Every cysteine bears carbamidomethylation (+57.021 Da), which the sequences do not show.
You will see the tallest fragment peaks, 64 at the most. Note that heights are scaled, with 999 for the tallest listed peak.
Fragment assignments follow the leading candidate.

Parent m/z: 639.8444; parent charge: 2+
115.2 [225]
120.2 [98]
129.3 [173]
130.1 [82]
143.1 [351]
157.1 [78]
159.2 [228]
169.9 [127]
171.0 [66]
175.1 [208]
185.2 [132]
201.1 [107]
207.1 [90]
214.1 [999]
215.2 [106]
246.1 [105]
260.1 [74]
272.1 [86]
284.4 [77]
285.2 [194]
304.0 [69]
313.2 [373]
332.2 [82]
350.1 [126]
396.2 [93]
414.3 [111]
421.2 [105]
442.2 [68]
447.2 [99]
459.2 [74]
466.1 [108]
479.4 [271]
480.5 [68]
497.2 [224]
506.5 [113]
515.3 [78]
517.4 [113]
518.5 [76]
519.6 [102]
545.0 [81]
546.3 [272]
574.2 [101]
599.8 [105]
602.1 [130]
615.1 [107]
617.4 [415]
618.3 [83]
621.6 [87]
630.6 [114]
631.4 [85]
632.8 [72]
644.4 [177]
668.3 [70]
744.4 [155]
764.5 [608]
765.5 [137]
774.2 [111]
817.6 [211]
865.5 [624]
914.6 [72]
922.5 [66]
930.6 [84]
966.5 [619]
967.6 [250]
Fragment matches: y1 (175.1) | y2 (246.1) | y4 (459.2) | y5 (546.3) | y6 (617.4) | y7 (764.5) | y8 (865.5) | y9 (966.5) | b1 (143.1) | b2 (214.1) | b3 (313.2) | b4 (414.3) | b5 (515.3) | y1-H2O (157.1) | y4-NH3 (442.2) | b4-H2O (396.2) | b5-H2O (497.2) | b6-H2O (644.4) | a1 (115.2) | a3 (285.2) | immonium F (120.2) | y6 isotope (618.3) | y7 isotope (765.5) | y9 isotope (967.6)
Shortlist:
  [+43.0058]-VAVTTFASNVAR, probability 0.90
Theoretical neutral mass: 1277.6728 Da; Share of listed intensity explained: 60%; Bond coverage: 10 of 11; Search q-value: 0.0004

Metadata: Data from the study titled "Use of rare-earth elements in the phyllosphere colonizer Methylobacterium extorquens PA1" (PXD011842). Biological source: Methylorubrum extorquens PA1. Recorded for this sample: strain: PA1; material: bacterial cells. Cleavage enzyme: trypsin. The instrument was Orbitrap Fusion, and the fragmentation method was HCD. The fragment scans are low resolution (about ±0.5 m/z).